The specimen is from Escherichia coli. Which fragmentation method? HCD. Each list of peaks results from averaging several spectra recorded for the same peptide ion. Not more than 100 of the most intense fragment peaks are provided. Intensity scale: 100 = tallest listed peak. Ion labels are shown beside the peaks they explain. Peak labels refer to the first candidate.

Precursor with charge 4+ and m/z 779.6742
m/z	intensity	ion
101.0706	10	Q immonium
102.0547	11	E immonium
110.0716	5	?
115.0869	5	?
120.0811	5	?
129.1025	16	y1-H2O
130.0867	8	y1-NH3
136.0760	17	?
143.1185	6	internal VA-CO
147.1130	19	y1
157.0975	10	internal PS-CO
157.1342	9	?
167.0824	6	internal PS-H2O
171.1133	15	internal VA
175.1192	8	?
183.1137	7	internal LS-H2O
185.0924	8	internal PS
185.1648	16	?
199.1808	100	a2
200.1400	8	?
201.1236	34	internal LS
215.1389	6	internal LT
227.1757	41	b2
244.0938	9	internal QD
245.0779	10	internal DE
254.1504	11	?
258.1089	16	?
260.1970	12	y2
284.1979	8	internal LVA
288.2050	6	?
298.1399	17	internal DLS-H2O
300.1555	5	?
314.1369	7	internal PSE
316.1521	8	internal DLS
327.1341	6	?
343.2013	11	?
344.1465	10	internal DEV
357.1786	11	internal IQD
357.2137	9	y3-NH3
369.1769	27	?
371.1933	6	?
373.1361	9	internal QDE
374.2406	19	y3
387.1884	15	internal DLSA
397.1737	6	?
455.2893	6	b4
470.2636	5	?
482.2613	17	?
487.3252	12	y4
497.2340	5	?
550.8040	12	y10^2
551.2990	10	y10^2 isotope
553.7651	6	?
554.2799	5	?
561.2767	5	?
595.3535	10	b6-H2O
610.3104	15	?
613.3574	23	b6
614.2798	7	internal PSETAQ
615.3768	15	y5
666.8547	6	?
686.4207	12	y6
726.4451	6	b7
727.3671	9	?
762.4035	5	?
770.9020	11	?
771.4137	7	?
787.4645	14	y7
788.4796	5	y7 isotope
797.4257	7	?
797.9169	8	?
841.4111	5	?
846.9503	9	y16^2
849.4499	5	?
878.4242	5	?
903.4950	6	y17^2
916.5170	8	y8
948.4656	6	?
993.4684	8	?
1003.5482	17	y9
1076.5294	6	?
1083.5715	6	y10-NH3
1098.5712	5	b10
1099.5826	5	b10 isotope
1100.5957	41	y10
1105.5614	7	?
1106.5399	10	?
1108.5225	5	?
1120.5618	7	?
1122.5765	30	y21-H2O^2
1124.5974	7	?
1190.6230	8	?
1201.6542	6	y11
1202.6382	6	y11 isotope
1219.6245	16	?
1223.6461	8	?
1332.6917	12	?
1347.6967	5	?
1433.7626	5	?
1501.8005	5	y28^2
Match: IIDLSAIQDEVILVAADLTPSETAQLNLK + a sodium ion in place of a proton (+21.982 Da) (site open)
Confidence in the match: very strong, 99%
Protein match: Phosphoenolpyruvate-protein phosphotransferase (ptsI, P08839)
Location: 146-174
Organism: Escherichia coli